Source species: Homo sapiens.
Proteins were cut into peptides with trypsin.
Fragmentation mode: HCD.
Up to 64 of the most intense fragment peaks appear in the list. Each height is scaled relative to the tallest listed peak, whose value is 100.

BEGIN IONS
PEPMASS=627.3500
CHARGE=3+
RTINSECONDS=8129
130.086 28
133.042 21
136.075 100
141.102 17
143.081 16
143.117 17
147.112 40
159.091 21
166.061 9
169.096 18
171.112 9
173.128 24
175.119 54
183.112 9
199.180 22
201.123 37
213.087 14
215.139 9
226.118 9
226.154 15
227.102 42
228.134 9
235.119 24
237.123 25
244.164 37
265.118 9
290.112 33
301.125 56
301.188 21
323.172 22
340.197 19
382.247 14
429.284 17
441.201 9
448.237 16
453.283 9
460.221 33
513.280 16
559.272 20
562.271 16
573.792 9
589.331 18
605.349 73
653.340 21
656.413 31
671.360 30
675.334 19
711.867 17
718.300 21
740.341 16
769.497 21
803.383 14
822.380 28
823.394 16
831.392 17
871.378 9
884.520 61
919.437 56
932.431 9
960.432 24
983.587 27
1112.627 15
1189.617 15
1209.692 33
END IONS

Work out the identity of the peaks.
605.349 is y(11)^2+, 884.520 is y(8), 147.112 is y(1), 244.164 is y(2), 1209.692 is y(11), 656.413 is y(6), 671.360 is b(6), 130.086 is y(1)-NH3, 983.587 is y(9), 323.172 is b(3)-NH3, 653.340 is b(6)-H2O, 301.188 is y(3), 769.497 is y(7), 340.197 is b(3), 429.284 is y(4), 226.154 is y(2)-H2O, 1112.627 is y(10), 453.283 is b(4), 441.201 is int(PEVD)

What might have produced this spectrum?
[+43.0058]-APKISMPEVDLNLKGPK
Confidence: near certain

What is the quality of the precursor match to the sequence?
Theoretical m/z 627.3485; mass error +2.4 ppm.

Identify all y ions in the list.
y1, y2, y3, y4, y6, y7, y8, y9, y10 and y11.

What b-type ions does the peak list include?
b3, b4 and b6.